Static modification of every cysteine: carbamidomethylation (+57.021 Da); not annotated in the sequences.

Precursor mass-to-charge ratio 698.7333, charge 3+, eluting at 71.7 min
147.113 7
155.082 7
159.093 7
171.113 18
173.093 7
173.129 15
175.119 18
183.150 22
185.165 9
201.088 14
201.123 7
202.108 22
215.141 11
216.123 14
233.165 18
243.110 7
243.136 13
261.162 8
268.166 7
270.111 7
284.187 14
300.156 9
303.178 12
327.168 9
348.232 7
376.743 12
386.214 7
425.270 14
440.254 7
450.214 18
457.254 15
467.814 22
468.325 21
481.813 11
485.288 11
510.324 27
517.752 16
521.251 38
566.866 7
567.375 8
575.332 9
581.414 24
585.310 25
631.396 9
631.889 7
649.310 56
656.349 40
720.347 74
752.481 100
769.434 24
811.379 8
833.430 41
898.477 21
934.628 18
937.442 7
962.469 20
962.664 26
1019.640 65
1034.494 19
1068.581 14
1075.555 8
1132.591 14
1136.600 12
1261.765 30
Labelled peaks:
int(GP)	155.082
int(IG)	171.113
y1+	175.119
int(LE-CO)	215.141
int(LE)	243.136
int(GPI)	268.166
int(GLE)	300.156
y2+	303.178
b7++	348.232
b8++	376.743
y3-CH4SO+	386.214
b9++	425.270
y3+	450.214
y4-CH4SO+	457.254
b10++	481.813
b11++	510.324
y4+	521.251
b12++	566.866
b5+	581.414
y5-CH4SO+	585.310
y5+	649.310
y6-CH4SO+	656.349
y6+	720.347
b8+	752.481
y7-CH4SO+	769.434
y7+	833.430
y8-CH4SO+	898.477
y8+	962.469
b11+	1019.640
y10-CH4SO+	1068.581
y9+	1075.555
b13+	1261.765
Match: RLVVIGGGPIGLELAQAM(ox)QR
Reliability: 99%
Also possible: -
Mods: oxidation on M18
Molecular formula: C91H160N28O26S
Protein match: Mercuric reductase A (Esi_0098_0083, D7G9I3)
Residues: 88-107
Measured neutral mass: 2093.178 Da
Order taken from the database: R1-I5

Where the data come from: The sample material stems from Ectocarpus siliculosus. Proteins were cut into peptides with trypsin. Run on Q Exactive HF-X, fragmented with HCD.